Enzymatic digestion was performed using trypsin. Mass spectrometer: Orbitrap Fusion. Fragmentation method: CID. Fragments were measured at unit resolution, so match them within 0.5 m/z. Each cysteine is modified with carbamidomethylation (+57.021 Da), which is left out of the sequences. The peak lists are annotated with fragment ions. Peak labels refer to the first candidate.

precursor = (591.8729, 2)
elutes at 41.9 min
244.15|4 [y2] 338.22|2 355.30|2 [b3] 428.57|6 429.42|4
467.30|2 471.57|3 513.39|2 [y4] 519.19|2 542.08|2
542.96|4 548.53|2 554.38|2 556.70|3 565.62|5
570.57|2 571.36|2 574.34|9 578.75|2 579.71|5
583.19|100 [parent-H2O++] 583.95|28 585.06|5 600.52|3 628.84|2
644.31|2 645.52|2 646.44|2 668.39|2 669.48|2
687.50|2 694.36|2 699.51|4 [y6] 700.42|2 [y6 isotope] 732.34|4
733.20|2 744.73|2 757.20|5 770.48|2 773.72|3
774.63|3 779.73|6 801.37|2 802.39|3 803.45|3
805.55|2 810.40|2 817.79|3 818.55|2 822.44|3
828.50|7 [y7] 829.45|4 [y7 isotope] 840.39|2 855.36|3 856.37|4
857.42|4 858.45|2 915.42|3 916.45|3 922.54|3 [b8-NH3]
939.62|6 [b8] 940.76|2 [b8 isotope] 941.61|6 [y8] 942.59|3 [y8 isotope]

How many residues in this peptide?
Peptide length = 10 residues.

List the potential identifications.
{"QLIEVSRLPK": "99%"}

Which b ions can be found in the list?
b3 and b8.

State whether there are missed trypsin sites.
Uncut after R7; total 1.

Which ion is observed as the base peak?
The identity of the m/z 583.19 peak is parent-H2O++: the whole peptide after loss of water.

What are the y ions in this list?
y2, y4, y6, y7 and y8.